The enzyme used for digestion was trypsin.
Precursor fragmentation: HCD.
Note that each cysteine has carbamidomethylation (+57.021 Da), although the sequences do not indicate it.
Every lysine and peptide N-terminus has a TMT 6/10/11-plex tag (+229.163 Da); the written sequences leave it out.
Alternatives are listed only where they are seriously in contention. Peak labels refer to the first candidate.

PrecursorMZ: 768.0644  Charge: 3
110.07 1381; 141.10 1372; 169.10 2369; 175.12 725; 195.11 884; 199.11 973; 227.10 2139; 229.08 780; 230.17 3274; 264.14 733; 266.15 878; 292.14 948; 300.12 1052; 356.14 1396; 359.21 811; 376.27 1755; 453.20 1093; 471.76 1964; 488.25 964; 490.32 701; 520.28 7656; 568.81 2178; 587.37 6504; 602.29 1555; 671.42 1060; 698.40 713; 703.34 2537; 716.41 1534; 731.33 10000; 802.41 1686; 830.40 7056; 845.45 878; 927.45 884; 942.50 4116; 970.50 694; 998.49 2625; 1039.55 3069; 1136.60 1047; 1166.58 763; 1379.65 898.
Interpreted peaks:
731.33 → b4
520.28 → y7^2
830.40 → b5
587.37 → y3
942.50 → y6
230.17 → tag ion
1039.55 → y7
998.49 → b7
703.34 → a4
169.10 → internal PA
568.81 → y8^2
227.10 → internal PE
471.76 → y6^2
376.27 → y1
802.41 → a5
602.29 → b3
716.41 → y4
356.14 → internal PEE
141.10 → internal PA-28
453.20 → internal PPEE
1136.60 → y8
199.11 → internal PE-28
488.25 → b2
195.11 → internal PP
927.45 → b6
266.15 → internal PAP
845.45 → y5
359.21 → b1
1166.58 → b9
698.40 → y4-18
490.32 → y2
970.50 → a7
Peptide: EENEVPAPAPPPEEPNK
Probability correct: 0.99
Intensity explained: 91% | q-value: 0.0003 | Stretches of unproven order: P8-A9